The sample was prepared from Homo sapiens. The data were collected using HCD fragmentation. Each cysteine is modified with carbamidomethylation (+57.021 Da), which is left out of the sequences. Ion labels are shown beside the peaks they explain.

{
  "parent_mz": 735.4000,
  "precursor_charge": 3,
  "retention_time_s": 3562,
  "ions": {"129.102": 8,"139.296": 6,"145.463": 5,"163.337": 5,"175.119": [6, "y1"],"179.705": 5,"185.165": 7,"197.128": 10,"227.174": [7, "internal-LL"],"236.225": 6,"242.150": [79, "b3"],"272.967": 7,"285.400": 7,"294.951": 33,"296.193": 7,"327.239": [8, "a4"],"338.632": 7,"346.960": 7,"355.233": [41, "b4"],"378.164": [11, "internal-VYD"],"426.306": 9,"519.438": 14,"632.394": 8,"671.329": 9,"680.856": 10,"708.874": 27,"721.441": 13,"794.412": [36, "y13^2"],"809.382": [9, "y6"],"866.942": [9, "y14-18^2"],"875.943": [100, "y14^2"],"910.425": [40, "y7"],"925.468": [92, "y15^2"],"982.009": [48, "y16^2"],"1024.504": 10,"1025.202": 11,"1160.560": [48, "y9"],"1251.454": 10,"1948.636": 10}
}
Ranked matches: {"GALLVYDIAKHLTYENVER": 0.90}
Modifications: none
Chemical formula: C100H158N26O30
Cleavages seen: 8 of 18
Residues the ladder does not order: G1-L3, D7-K10, H11-L12, Y14-E18